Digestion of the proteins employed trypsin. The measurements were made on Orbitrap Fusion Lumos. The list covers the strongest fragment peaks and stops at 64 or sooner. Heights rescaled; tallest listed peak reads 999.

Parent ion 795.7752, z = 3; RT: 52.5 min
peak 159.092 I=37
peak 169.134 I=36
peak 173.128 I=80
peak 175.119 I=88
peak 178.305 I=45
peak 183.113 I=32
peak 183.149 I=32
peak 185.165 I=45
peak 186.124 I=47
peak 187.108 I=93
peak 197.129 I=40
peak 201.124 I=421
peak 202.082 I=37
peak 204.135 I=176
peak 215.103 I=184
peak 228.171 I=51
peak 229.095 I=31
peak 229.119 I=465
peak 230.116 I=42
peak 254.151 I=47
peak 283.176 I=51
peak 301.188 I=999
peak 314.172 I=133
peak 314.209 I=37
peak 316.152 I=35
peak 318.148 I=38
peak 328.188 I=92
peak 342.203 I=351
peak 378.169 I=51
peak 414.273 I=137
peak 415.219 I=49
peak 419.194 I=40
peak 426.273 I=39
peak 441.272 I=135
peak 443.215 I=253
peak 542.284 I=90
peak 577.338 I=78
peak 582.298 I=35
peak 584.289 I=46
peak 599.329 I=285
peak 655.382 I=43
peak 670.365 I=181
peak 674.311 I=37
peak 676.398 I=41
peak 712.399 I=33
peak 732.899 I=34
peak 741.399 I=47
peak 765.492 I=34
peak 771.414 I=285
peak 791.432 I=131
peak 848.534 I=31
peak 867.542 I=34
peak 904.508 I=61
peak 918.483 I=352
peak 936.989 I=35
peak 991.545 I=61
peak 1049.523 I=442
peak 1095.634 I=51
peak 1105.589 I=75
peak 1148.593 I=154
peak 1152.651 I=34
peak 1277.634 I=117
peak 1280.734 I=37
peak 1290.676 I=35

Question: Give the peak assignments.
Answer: 204.135 is y2, 301.188 is y3, 414.273 is y4, 577.338 is y5, 676.398 is y6, 791.432 is y7, 904.508 is y8, 991.545 is y9, 1105.589 is y10, 1290.676 is y12, 229.119 is b2, 342.203 is b3, 441.272 is b4, 765.492 is b7, 1095.634 is b10, 1152.651 is b11, 1280.734 is b12, 741.399 is b14(2+), 186.124 is y2-H2O, 187.108 is y2-NH3, 283.176 is y3-H2O, 848.534 is b8-H2O, 732.899 is b14-NH3(2+), 201.124 is a2, 314.209 is a3, 169.134 is int. PV-CO, 197.129 is int. PV, 202.082 is int. NS, 215.103 is int. DV, 228.171 is int. VK, 316.152 is int. SID, 328.188 is int. IDV, 378.169 is int. DVY, 415.219 is int. SIDV, 426.273 is int. KPVT

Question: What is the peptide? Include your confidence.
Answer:
1. DLLVKPVTTQGQNSIDVYLPGK - very high, 99%

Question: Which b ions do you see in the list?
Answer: b2, b3, b4, b7, b10, b11, b12 and b14.

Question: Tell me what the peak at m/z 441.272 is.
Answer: Ion: b4. m/z: 441.272. Corresponds to the first 4 residues (DLLV), charge 1+.

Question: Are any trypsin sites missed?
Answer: No missed cleavages.